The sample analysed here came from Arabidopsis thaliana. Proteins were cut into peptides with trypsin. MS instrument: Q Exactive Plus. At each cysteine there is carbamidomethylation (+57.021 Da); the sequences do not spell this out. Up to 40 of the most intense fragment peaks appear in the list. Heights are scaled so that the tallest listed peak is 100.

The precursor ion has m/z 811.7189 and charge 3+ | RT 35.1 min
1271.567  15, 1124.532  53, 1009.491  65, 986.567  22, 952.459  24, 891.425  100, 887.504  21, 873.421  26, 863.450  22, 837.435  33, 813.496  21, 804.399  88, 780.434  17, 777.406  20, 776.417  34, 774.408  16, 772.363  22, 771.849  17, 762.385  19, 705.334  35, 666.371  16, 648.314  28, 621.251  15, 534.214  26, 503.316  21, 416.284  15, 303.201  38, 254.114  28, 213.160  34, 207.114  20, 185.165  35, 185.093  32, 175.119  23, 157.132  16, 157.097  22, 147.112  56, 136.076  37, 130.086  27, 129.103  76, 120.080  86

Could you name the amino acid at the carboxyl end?
Lysine, K.

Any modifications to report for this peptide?
Yes. Modification(s): deamidation on N15.

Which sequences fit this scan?
TRDFQGVSPSSFDGN[Deamidated]GNYSIGVK
P(correct): 95%
Other contenders: none in contention

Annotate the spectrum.
120.080 [imm(F)], 129.103 [y1-H2O], 130.086 [y1-NH3], 136.076 [imm(Y)], 147.112 [y1], 157.097 [int GV], 185.093 [int SP], 303.201 [y3], 416.284 [y4], 503.316 [y5], 534.214 [int PSSFD], 648.314 [b5], 666.371 [y6], 705.334 [b6], 771.849 [y15++], 780.434 [y7], 804.399 [b7], 837.435 [y8], 873.421 [b8-H2O], 891.425 [b8], 952.459 [y9], 1009.491 [y10], 1124.532 [y11], 1271.567 [y12]